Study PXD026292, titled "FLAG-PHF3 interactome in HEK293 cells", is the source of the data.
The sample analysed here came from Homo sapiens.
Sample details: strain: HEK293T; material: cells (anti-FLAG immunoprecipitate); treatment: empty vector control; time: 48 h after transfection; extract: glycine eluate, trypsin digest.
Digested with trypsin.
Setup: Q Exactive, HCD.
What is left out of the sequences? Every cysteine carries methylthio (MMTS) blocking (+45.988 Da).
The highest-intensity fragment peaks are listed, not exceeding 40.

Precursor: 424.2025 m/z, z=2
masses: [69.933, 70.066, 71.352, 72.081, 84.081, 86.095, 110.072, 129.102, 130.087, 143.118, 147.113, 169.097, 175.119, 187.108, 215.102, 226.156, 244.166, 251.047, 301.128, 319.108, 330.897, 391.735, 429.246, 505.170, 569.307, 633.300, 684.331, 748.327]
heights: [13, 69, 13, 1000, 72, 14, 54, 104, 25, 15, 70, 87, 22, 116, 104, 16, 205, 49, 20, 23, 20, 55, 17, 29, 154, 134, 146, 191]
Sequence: VDGM(+15.99)NAPK
Match confidence: 0.99
Runners-up: n/a
PTMs: oxidation on M4; Monoisotopic mass: 846.3906 Da; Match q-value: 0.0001; Protein: Eukaryotic translation initiation factor 4B (EIF4B, P23588)
Identified fragments:
70.07	immonium P
72.08	immonium V
84.08	immonium K-NH3
129.10	y1-H2O
130.09	y1-NH3
147.11	y1
169.10	int AP
187.11	a2
215.10	b2
226.16	y2-H2O
244.17	y2
319.11	int GM(+15.99)N
429.25	y4
569.31	y6-CH4SO
633.30	y6
684.33	y7-CH4SO
748.33	y7